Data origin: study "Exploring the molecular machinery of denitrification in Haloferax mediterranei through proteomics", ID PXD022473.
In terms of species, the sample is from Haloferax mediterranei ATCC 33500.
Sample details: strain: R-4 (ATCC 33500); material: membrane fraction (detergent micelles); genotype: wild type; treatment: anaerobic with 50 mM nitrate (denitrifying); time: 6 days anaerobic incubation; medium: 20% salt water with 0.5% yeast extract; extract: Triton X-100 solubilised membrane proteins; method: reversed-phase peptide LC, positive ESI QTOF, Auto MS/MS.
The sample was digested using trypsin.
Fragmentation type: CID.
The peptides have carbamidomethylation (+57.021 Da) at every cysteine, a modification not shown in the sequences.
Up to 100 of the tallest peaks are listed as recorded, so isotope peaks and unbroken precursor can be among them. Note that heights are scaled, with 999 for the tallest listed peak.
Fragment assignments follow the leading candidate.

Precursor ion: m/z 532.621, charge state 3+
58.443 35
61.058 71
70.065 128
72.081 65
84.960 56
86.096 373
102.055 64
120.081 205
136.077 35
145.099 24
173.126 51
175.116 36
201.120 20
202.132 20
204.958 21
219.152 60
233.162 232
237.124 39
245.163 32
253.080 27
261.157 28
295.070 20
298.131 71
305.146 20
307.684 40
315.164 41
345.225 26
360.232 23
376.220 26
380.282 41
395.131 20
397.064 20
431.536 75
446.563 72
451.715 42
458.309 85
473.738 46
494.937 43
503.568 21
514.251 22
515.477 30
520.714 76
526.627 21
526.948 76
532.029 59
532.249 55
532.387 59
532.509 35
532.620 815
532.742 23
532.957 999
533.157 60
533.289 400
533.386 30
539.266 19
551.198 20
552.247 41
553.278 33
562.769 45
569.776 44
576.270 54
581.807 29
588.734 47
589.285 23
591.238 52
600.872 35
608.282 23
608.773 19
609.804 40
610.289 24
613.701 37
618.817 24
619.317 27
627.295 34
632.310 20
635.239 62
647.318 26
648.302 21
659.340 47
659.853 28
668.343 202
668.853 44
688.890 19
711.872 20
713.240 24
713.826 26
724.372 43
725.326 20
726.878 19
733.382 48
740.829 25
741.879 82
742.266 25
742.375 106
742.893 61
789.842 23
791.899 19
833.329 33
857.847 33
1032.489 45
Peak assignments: none made
Suggested sequence: no reliable match